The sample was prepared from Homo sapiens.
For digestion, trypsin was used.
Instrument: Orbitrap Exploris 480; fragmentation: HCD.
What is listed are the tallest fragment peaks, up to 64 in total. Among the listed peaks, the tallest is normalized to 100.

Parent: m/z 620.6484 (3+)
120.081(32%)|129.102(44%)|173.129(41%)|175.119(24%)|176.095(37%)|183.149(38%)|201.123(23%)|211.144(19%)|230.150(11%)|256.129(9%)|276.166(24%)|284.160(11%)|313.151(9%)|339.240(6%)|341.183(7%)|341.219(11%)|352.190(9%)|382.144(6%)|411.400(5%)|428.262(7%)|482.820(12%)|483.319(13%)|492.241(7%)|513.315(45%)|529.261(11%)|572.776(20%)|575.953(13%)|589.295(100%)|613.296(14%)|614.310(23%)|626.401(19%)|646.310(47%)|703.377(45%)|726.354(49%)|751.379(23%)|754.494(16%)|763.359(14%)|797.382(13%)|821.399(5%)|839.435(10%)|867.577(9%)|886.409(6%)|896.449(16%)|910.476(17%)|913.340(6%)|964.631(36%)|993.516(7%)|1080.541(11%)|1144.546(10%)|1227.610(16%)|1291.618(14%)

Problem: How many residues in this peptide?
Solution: The peptide has 17 residues.

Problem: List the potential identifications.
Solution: VTTGPIFSM[Oxidation]ALHPSETR - near certain

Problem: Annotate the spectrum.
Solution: 120.081 imm. F, 173.129 a2, 175.119 y1, 183.149 PI-CO internal, 201.123 b2, 211.144 PI internal, 256.129 TGP internal, 276.166 y2, 284.160 b3-H2O, 341.183 b4-H2O, 382.144 FSM[Oxidation] internal, 492.241 y4, 529.261 y9^2+, 572.776 y10^2+, 589.295 y5, 614.310 y11-CH4SO^2+, 646.310 y11^2+, 726.354 y6, 751.379 y13^2+, 821.399 y15-H2O^2+, 839.435 y7, 910.476 y8, 993.516 y9-CH4SO, 1080.541 y10-CH4SO, 1144.546 y10, 1227.610 y11-CH4SO, 1291.618 y11

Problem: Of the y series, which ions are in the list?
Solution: y1, y2, y4, y5, y6, y7, y8, y9, y10, y11 and y13.

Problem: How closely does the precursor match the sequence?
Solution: From the calculated m/z, 620.6489, an error of -0.7 ppm follows.